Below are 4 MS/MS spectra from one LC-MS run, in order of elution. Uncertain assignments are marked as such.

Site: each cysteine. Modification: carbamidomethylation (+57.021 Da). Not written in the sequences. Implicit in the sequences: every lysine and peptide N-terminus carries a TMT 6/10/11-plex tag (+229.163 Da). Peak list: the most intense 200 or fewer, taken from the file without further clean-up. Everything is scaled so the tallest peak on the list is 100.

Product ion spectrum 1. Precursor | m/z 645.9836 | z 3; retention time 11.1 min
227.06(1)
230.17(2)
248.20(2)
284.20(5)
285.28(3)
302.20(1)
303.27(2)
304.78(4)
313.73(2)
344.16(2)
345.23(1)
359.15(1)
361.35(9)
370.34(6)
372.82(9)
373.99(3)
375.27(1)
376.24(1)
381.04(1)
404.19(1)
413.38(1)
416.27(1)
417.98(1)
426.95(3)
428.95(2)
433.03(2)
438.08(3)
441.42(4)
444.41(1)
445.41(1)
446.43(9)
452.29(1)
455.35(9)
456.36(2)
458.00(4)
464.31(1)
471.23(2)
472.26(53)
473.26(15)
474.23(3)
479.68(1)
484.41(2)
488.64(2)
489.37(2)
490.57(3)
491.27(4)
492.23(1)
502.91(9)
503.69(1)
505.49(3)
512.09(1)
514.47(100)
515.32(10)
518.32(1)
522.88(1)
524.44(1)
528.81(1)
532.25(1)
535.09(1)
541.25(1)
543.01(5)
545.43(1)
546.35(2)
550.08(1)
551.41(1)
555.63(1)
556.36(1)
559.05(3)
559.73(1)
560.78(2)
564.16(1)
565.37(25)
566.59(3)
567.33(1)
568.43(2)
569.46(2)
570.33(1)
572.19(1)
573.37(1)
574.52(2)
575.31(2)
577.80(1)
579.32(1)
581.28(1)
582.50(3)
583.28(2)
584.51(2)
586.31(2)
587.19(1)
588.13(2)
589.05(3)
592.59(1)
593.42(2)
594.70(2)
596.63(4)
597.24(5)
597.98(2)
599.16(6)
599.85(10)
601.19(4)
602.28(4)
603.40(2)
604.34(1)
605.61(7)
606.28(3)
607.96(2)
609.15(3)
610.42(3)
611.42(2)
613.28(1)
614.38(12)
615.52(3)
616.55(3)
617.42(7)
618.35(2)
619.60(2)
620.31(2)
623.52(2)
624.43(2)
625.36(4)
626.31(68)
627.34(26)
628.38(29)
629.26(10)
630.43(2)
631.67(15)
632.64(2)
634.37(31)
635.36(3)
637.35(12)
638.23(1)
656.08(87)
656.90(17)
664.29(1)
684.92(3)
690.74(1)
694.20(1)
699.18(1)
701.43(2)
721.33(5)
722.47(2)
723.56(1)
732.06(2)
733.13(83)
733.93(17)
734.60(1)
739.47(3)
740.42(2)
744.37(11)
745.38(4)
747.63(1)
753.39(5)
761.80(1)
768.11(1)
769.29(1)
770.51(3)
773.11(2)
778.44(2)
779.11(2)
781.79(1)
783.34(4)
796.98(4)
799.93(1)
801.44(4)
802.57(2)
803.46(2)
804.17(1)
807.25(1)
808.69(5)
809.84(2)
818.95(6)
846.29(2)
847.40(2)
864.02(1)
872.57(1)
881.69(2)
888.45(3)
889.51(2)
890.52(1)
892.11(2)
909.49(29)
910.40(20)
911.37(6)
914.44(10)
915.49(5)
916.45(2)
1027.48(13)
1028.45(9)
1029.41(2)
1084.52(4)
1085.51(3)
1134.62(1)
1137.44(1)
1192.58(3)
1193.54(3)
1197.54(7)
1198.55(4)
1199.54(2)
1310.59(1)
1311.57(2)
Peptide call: NQPGP[Oxidation]P[Oxidation]GP[Oxidation]P[Oxidation]GP[Oxidation]P[Oxidation]GSAGAR (60%); alternatively NQP[Oxidation]GPP[Oxidation]GP[Oxidation]P[Oxidation]GP[Oxidation]P[Oxidation]GSAGAR (15%); alternatively something else (25%)
Localization is not certain.
Identified fragments for the first candidate: 514.47: y11^2+, 656.08: y14^2+, 733.13: y16^2+, 626.31: b4, 472.26: b2, 909.49: b7, 627.34: b4 M+1, 910.40: b7 M+1, 473.26: b2 M+1, 1027.48: y11, 614.38: y7-NH3, 744.37: y8, 914.44: y10, 455.35: b7^2+ or b2-NH3, 1028.45: y11 M+1, 372.82: y8^2+, 1197.54: y13, 915.49: y10 M+1, 801.44: y9, 1198.55: y13 M+1, 745.38: y8 M+1, 796.98: y17^2+, 1084.52: y12, 1192.58: b10, 739.47: b5, 1085.51: y12 M+1, 1193.54: b10 M+1, 615.52: y7-NH3 M+1, 344.16: b1, 569.46: b3, 802.57: y9 M+1, 740.42: b5 M+1, 570.33: b3 M+1

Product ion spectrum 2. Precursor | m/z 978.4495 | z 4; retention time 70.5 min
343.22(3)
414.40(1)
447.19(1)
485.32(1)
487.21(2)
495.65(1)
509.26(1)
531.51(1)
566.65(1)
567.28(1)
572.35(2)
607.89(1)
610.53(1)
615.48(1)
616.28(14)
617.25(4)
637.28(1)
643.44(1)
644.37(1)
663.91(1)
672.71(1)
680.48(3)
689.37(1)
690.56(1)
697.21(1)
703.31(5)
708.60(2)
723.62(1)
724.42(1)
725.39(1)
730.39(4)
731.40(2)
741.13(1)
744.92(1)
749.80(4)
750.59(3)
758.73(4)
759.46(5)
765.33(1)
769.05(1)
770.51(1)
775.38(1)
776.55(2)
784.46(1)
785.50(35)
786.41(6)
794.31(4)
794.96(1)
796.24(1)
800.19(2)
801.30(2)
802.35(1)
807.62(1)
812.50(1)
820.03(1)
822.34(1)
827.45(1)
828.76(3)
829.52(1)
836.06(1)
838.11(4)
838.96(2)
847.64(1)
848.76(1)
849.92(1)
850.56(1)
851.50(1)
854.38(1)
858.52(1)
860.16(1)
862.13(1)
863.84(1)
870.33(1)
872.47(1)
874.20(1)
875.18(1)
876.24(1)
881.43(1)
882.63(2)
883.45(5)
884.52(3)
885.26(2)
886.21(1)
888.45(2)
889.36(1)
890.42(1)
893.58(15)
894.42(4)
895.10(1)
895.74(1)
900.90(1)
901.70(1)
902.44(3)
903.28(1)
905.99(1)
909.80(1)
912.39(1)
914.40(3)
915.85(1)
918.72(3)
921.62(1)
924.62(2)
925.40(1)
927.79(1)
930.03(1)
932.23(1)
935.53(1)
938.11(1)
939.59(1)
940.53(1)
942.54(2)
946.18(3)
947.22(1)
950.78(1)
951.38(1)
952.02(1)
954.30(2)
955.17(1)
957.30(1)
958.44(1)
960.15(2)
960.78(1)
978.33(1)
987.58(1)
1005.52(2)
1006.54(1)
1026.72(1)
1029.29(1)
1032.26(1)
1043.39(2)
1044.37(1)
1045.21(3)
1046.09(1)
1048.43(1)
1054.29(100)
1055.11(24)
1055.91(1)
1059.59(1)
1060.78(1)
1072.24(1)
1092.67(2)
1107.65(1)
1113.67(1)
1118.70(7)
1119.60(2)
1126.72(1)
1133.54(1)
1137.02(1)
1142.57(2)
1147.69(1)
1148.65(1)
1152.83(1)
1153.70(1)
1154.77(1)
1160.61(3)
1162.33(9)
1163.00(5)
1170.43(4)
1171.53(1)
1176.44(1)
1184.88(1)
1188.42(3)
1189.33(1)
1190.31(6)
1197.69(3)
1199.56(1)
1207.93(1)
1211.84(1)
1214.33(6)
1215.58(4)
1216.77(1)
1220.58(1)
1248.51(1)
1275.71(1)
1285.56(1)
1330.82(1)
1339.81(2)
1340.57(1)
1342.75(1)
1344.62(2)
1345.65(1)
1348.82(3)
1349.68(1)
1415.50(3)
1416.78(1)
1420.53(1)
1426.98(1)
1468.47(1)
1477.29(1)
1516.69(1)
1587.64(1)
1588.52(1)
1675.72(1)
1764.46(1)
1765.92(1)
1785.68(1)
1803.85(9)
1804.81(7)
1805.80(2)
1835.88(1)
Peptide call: EGAEPGGSEGDEATASEPPDAQGAQQPAASSASASAAAPR isolated at M+1 (98%)
Matched intensity: 46%
Identified fragments: 1054.29: y23^2+, 785.50: b15-H2O^2+, 893.58: b17-H2O^2+, 616.28: b4, 1162.33: y25^2+, 1803.85: b17, 1804.81: b17 M+1, 1118.70: y24^2+, 730.39: y8, 617.25: b4 M+1, 1215.58: b11, 1415.50: b13, 343.22: y3, 1045.21: y23-H2O^2+, 914.40: b8, 888.45: y10, 572.35: y6, 731.40: y8 M+1, 889.36: y10 M+1, 1216.77: b11 M+1

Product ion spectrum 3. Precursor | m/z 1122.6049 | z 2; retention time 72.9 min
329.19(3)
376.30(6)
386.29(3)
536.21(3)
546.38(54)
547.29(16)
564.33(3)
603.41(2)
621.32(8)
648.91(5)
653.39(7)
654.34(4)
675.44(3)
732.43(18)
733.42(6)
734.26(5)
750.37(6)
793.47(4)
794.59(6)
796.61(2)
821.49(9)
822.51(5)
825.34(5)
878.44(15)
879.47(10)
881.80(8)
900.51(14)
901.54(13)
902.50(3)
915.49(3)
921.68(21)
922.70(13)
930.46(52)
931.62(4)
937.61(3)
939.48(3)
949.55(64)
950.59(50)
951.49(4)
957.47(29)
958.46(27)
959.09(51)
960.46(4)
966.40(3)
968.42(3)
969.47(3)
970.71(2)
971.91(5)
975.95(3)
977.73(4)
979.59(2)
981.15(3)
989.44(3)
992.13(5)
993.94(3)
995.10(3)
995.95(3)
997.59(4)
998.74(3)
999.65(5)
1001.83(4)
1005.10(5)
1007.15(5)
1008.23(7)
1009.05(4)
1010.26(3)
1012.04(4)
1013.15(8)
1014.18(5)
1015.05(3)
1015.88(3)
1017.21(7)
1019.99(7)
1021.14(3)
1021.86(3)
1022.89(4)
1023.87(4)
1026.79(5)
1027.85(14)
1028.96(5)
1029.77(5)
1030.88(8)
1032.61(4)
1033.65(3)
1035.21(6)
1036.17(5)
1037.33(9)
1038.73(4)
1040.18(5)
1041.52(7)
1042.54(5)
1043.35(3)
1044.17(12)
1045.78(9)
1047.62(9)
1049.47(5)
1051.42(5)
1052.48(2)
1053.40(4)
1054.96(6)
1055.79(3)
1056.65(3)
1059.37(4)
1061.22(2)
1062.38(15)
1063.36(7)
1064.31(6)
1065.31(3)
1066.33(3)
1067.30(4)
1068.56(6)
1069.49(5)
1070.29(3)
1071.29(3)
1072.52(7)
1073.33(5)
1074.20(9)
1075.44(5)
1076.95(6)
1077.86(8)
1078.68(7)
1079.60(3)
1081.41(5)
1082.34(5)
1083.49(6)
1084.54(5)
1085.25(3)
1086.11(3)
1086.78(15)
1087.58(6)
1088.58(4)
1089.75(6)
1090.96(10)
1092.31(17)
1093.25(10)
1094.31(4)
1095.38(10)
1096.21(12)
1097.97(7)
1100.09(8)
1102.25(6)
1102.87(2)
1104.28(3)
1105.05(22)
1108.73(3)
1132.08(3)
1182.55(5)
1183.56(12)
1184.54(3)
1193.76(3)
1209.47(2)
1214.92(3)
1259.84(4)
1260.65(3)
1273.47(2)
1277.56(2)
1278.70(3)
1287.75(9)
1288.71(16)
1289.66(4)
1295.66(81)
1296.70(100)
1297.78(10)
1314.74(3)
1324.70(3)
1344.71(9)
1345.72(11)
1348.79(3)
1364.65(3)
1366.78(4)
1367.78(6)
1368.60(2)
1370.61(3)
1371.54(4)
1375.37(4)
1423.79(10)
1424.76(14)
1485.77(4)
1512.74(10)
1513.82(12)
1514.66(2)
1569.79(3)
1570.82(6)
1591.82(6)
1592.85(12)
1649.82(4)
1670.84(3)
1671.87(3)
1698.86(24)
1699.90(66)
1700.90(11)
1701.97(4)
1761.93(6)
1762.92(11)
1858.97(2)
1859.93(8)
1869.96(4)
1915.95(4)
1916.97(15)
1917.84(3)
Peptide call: VGPP[Oxidation]GPAGAP[Oxidation]GPAGPAGEP[Oxidation]GK (70%); alternatively something else (30%)
Identified fragments: 1295.66: y12, 949.55: b9, 546.38: y3, 930.46: y19^2+, 957.47: y8, 1698.86: b18, 732.43: y5 or b6-H2O, 547.29: y3 M+1, 878.44: b8, 900.51: y7, 879.47: b8 M+1, 1512.74: b16, 1423.79: y14 or b15-H2O, 821.49: b7, 1287.75: b13, 1344.71: b14, 653.39: b5, 750.37: b6, 1591.82: y16, 376.30: y1, 1761.93: y18, 1182.55: y11, 822.51: b7 M+1, 1366.78: y13, 793.47: a7, 1915.95: y20, 654.34: b5 M+1, 1278.70: y12-NH3, 329.19: b1, 386.29: b2, 675.44: y4, 939.48: y8-H2O, 1569.79: b17, 1858.97: y19

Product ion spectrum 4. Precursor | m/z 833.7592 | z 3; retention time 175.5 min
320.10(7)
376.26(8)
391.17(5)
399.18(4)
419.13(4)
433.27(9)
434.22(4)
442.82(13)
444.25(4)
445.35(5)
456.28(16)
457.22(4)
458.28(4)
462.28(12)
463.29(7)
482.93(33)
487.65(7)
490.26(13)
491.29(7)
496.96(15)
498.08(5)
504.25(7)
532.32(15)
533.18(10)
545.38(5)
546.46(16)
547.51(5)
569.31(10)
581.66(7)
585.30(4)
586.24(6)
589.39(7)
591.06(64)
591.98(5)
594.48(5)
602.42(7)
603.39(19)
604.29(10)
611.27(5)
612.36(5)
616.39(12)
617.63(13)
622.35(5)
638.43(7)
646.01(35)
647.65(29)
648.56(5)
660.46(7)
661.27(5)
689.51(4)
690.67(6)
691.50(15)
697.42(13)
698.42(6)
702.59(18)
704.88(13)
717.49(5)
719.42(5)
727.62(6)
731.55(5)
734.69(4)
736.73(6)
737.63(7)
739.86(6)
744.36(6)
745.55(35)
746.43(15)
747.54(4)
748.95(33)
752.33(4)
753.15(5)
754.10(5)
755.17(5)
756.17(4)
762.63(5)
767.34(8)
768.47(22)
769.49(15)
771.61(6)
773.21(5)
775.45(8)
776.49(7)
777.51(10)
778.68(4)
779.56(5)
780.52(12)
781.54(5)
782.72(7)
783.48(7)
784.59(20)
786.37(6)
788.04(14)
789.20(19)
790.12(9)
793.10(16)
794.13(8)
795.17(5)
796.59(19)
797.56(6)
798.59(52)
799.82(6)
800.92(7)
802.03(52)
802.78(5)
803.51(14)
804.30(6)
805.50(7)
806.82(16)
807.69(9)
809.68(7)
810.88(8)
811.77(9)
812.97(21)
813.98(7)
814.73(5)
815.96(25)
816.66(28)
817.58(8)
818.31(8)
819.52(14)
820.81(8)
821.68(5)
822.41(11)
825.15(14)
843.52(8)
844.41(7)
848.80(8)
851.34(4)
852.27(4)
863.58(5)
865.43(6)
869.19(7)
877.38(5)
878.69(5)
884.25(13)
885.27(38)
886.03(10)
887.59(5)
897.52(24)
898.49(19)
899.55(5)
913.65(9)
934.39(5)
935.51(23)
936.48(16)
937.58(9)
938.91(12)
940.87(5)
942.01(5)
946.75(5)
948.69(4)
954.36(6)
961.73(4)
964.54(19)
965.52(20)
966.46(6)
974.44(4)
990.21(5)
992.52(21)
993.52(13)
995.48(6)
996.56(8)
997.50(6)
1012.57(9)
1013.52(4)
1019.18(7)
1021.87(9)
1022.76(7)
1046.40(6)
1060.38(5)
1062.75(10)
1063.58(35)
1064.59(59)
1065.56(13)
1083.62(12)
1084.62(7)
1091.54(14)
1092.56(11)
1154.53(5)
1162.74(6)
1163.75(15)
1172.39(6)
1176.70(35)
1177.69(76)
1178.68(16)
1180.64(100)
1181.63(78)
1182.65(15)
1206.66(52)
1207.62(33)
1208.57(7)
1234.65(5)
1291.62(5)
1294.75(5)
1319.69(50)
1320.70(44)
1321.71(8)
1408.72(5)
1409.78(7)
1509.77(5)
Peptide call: IDSAEW[Trp->Kynurenin]GVDLPSVEAQLGSHR (85%); alternatively something else (15%)
Matched intensity: 35%
Identified fragments: 1180.64: y11, 1181.63: y11 M+1, 591.06: y11^2+, 1206.66: b9, 802.03: b13^2+, 1319.69: b10, 1320.70: b10 M+1, 1063.58: a8, 745.55: b5 or y14-H2O^2+, 1207.62: b9 M+1, 647.65: y12^2+, 897.52: y8, 935.51: b6, 768.47: y7, 992.52: b7, 964.54: a7, 793.10: b13-H2O^2+, 456.28: y4, 936.48: b6 M+1, 1091.54: b8, 993.52: b7 M+1, 704.88: y13^2+, 697.42: y6, 616.39: b4, 1083.62: y10, 1092.56: b8 M+1, 569.31: y5, 996.56: y9, 1084.62: y10 M+1, 997.50: y9 M+1, 698.42: y6 M+1, 1408.72: y13, 545.38: b3, 457.22: y4 M+1, 399.18: y3

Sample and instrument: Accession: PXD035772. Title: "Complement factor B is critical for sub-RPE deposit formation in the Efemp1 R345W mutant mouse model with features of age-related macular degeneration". The biological source of the sample is Mus musculus. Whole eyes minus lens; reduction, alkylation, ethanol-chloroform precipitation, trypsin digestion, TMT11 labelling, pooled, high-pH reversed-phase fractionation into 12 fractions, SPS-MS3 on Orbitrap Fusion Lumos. Proteolysis was carried out with trypsin. Tandem mass spectra were obtained on Orbitrap Fusion Lumos by means of CID fragmentation. Fragments were measured at unit resolution, so match them within 0.5 m/z.